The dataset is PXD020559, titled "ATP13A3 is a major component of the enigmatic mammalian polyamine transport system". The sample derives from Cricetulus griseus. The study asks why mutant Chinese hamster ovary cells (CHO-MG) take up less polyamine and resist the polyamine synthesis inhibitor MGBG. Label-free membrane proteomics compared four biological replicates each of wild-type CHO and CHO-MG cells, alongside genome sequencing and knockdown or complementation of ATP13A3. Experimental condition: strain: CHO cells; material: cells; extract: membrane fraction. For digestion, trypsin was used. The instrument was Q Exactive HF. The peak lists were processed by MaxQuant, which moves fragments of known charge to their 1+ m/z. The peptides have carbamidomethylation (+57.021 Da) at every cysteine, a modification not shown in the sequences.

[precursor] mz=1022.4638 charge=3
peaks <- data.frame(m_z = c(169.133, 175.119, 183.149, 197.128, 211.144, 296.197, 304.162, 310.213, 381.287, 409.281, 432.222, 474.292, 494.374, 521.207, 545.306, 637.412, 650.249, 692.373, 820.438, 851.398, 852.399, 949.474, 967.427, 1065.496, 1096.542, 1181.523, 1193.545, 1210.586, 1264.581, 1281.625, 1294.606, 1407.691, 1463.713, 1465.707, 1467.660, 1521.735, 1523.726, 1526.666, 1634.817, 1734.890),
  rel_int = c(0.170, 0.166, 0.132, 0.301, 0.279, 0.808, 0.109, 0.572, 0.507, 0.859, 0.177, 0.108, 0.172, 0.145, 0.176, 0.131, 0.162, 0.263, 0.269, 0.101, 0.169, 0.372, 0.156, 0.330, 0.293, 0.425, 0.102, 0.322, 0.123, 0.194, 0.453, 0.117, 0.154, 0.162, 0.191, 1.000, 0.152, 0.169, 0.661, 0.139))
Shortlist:
1. FTLD(-h2o)CTHPVEDGIMDAANFEQFLQER | 15%
2. FTLDCTHPVED(-h2o)GIMDAANFEQFLQER | 15%
3. FTLDCTHPVE(-h2o)DGIMDAANFEQFLQER | 5%
4. something unlisted | 65%
The peaks do not settle the modification site.
Precursor neutral mass: 3064.370 Da
Interpreted peaks for the leading candidate: 175.119 [y1], 304.162 [y2], 432.222 [y3], 545.306 [y4], 692.373 [y5], 820.438 [y6], 949.474 [y7], 1096.542 [y8], 1210.586 [y9], 1281.625 [y10], 1467.660 [b13]